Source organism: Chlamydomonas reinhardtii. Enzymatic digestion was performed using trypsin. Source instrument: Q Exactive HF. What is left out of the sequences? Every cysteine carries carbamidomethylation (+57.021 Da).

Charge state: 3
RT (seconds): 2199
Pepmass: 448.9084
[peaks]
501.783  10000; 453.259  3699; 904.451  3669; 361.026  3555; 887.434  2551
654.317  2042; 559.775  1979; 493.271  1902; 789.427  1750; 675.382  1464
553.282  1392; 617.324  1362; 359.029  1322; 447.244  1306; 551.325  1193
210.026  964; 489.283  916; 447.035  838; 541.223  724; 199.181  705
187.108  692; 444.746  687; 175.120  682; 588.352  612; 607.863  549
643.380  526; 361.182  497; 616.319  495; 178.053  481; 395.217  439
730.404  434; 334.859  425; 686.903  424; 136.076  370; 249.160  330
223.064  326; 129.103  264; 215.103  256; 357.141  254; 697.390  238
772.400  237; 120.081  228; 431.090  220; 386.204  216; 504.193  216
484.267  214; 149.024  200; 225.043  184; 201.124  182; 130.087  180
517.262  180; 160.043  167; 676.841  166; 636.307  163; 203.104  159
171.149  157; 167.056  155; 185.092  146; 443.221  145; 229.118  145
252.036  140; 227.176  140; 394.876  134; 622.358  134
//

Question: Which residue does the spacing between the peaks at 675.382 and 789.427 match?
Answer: Delta = 114.045; match: asparagine (N) (residue mass 114.043).

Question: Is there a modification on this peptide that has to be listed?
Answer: The answer is no.

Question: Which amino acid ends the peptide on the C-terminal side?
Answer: That is arginine (R).

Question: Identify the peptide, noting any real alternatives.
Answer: IIDVDNSVKADR [confident]

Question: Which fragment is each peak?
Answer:
175.120,y1
199.181,a2
227.176,b2
361.182,y3
386.204,y7-H2O++
395.217,y7++
484.267,b9-NH3++
489.283,y4
559.775,y10++
588.352,y5
616.319,y11++
675.382,y6
772.400,y7-NH3
789.427,y7
887.434,y8-NH3
904.451,y8

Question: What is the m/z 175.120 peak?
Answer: The peak at m/z 175.120 is y1: the last residue (R), charge 1+.